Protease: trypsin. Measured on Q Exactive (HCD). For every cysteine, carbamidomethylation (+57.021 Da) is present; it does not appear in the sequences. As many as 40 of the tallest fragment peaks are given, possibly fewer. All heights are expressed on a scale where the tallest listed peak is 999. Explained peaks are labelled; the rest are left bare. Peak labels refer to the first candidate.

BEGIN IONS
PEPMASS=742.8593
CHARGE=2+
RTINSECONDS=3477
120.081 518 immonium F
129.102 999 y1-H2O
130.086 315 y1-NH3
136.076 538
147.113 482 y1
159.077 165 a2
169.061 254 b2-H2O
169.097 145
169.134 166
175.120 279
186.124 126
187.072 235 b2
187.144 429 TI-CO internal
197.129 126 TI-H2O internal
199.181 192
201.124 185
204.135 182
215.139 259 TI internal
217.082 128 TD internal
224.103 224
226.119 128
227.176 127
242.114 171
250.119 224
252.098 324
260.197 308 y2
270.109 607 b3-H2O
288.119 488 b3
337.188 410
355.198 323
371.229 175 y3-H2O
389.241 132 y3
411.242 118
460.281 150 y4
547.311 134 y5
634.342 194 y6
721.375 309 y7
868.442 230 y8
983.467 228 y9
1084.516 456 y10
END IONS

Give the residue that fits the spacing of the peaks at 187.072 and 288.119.
Observed difference: 101.047. Matching residue: threonine (T). Residue mass: 101.048.

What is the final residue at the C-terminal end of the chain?
K (lysine).

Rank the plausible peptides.
1. EGTITDFSSSAELK | 99%

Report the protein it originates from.
Internalin-related protein (TDE_0593, Q73Q51), residues 593 to 606.

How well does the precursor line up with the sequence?
m/z calculated: 742.8594. Resulting error: -0.1 ppm.